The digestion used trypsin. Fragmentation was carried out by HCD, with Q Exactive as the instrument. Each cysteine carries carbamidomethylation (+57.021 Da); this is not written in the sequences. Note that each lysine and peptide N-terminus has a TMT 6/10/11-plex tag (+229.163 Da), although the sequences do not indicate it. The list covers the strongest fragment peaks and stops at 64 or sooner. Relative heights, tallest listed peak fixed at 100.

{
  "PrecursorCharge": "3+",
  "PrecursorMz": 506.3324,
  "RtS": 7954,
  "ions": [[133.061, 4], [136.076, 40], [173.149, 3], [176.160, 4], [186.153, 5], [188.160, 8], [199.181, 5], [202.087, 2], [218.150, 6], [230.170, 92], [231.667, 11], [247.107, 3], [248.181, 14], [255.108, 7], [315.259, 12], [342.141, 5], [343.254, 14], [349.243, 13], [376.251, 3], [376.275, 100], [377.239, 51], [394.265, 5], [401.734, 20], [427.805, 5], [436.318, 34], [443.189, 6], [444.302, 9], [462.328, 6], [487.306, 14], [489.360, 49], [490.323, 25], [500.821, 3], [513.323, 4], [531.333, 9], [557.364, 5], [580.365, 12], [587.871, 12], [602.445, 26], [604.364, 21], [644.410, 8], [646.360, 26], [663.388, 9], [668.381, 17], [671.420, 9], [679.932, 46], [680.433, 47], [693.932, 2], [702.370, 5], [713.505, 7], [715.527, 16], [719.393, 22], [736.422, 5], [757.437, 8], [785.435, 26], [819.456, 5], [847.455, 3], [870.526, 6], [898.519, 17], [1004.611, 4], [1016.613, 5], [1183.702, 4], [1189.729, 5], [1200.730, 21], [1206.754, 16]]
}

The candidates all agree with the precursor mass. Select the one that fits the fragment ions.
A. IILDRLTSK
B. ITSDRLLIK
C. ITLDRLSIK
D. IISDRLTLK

B - ITSDRLLIK. How many b and y ions does each candidate match? 4 for A, 11 for B, 5 for C and 5 for D.

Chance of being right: 0.99
Assigned peaks:
cleaved tag: 230.170
a1: 315.259
b1: 343.254
y1: 376.275
b5++: 401.734
y5-NH3++: 427.805
y5++: 436.318
b2: 444.302
y2: 489.360
b3-H2O: 513.323
b3: 531.333
y8++: 587.871
y3: 602.445
b4: 646.360
y4: 715.527
b5-NH3: 785.435
b6-NH3: 898.519